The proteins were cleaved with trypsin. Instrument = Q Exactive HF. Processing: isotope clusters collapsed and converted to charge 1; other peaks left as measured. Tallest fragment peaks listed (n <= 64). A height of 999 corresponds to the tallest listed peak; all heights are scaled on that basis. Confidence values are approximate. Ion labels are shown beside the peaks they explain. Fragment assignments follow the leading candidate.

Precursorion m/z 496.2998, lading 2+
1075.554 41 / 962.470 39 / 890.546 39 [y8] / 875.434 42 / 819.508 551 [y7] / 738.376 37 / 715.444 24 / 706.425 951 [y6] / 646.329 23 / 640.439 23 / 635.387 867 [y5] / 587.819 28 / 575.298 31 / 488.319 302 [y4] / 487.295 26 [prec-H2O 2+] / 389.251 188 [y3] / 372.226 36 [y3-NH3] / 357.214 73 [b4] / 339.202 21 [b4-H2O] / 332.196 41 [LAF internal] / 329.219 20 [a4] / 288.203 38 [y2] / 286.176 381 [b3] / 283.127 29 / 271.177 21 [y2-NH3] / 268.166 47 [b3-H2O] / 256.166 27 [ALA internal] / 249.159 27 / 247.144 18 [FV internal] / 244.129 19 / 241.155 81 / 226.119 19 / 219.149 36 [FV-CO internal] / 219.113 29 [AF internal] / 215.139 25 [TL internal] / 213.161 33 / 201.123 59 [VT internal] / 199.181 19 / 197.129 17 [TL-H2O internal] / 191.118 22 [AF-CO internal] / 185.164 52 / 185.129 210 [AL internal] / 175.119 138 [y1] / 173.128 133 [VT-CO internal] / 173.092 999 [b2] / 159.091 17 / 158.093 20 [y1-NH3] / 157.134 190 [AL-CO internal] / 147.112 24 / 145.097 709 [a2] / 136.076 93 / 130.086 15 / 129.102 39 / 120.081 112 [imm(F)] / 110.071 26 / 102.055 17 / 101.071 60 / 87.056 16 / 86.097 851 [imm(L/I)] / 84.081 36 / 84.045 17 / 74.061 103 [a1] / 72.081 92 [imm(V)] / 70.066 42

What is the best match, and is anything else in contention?
TALAFVTLR, probability 99%

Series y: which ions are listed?
y1, y2, y3, y4, y5, y6, y7 and y8.